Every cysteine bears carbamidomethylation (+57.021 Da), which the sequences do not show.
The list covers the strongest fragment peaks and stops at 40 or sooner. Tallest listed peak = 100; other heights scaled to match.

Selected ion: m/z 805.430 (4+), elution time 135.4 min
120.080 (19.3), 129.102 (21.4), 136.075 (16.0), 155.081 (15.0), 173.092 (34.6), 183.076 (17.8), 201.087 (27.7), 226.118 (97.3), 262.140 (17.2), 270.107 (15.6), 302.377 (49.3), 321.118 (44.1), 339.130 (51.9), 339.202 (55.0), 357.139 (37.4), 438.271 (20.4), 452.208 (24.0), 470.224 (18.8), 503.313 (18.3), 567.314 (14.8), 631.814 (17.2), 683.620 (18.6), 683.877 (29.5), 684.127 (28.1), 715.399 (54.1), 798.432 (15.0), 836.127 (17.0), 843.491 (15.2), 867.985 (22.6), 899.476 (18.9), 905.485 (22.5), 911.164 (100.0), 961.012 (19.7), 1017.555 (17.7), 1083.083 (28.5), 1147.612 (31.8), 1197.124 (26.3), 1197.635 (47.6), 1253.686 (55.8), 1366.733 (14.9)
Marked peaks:
mz,ion
262.140,y(2)+
503.313,y(4)+
715.399,y(6)+
843.491,y(7)+
867.985,y(15)++
961.012,y(17)++
1017.555,y(18)++
1083.083,y(19)++
1147.612,y(20)++
1197.124,y(21)++
798.432,y(21)+++
1253.686,y(22)++
836.127,y(22)+++
911.164,y(24)+++
201.087,b(2)+
129.102,y(1)-H2O+
183.076,b(2)-H2O+
270.107,b(3)-H2O+
357.139,b(4)-H2O+
470.224,b(5)-H2O+
173.092,a(2)+
226.118,PQ internal
339.202,LPQ internal
438.271,PQLV internal
567.314,PQLVE internal
1197.635,y(21)++ isotope
Leading candidate: EASSLPQLVEMIADHQIETGLLKPDLKDK (90%)
Calculated monoisotopic mass: 3217.6904 Da
Backbone bonds with an ion: 13 of 28
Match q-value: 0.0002
Observed mass: 3217.691 Da

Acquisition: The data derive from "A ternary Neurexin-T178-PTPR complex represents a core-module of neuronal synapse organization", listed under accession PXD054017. Species listed for the study: Mus musculus and Rattus norvegicus. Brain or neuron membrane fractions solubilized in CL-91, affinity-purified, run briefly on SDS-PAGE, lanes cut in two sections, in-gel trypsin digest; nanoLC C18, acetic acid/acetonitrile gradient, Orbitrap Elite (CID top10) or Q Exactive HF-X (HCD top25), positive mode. Recorded for this sample: material: brain membrane fraction; treatment: none (input membranes); method: Q Exactive HF-X, HCD top25. Proteolytic enzyme: trypsin. Frag. method: HCD.